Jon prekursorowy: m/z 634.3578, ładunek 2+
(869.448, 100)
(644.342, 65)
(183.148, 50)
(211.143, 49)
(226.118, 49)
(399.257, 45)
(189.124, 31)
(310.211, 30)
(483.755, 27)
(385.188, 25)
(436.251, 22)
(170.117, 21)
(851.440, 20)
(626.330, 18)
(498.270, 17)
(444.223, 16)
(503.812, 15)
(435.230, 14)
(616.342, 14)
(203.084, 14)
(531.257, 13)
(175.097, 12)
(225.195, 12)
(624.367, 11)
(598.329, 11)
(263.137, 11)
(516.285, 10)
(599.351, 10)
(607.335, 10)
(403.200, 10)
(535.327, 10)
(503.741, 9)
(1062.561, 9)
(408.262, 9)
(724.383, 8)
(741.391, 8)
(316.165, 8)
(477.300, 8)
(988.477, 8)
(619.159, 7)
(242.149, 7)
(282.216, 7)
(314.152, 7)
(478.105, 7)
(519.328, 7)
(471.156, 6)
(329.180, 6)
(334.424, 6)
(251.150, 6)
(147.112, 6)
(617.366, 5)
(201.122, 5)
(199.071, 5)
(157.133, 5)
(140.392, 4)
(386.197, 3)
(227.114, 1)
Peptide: MALQSLPQPLVA - 99%
Chemical formula: C57H98N14O16S
Precursor mass error: +0.4 ppm
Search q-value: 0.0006
Peak labels: {"183.148": "int(LP-CO)", "189.124": "y2+", "201.122": "int(SL)", "203.084": "b2+", "211.143": "int(LP)", "226.118": "int(PQ)", "242.149": "int(LQ)", "310.211": "int(PLV)", "316.165": "b3+", "329.180": "int(LQS)", "399.257": "y4+", "436.251": "int(LPQP)", "444.223": "b4+", "531.257": "b5+", "607.335": "y6-NH3+", "616.342": "a6+", "624.367": "y6+", "626.330": "b6-H2O+", "644.342": "b6+", "741.391": "b7+", "851.440": "b8-H2O+", "869.448": "b8+", "1062.561": "b10-NH3+"}

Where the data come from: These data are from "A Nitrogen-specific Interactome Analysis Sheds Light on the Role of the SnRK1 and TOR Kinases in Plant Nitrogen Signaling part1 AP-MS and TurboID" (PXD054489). Sample source (organism): Arabidopsis thaliana. Protein digestion was performed with trypsin. The spectra were recorded on Q Exactive.